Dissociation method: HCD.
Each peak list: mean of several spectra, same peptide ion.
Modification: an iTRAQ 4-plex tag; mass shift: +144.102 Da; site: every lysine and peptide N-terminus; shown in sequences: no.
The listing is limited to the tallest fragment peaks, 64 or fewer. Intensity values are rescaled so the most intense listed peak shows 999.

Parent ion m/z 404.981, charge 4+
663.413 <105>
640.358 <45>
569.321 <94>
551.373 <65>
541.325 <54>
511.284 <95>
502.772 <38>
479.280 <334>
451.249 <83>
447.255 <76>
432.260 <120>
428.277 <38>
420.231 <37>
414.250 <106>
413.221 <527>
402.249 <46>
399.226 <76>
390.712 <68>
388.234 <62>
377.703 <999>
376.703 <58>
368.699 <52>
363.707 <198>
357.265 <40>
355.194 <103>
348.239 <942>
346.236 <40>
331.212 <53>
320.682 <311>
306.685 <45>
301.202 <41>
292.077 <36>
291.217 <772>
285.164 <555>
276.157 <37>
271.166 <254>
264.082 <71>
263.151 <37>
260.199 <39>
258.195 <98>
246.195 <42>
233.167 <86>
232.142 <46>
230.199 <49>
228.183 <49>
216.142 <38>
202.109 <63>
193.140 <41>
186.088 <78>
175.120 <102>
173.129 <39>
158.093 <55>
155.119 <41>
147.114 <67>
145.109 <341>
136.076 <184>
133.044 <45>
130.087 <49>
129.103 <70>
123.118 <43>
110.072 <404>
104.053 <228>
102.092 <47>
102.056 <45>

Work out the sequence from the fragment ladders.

Precursor neutral mass is 1615.895 Da (m/z 404.981, charge state 4+).

y ladder from the C-terminus, baseline water + proton = 19.018:
y1 291.217: +272.199 = K(+144.10)
y2 348.239: +57.022 = G
y3 479.280: +131.041 = M
Last y ion to whole peptide (MH+): 1137.62 = an unassigned stretch

Take a proton (1.007) as the start and read the b series from the N-terminus:
b1 232.142: +231.135 = S with the terminal +144.10
b2 331.212: +99.070 = V
b3 432.260: +101.048 = T
b4 569.321: +137.061 = H
b5 640.358: +71.037 = A

Joining the ladders at b 640.358 and y 479.280: 498.27 = an unassigned stretch

The steps fix SVTHA{498.27}MGK, where a mass stands for residues that they leave open.

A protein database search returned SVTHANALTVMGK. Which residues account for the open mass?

NALTV weighs 498.280, for the gap of 498.27.
Whole peptide: calculated 1615.896 Da, measured 1615.895.

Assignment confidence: very high
Identified fragments:
* 104.053 = Imm-M
* 110.072 = Imm-H
* 145.109 = tag ion
* 158.093 = internal AN-CO
* 186.088 = internal AN
* 232.142 = b1
* 276.157 = b4-H2O++
* 285.164 = b4++
* 291.217 = y1
* 320.682 = b5++
* 331.212 = b2
* 348.239 = y2
* 368.699 = b6-H2O++
* 377.703 = b6++
* 388.234 = y6-NH3++
* 413.221 = b7++
* 414.250 = b3-H2O
* 432.260 = b3
* 479.280 = y3
* 511.284 = b9-H2O++
* 541.325 = a4
* 569.321 = b4
* 640.358 = b5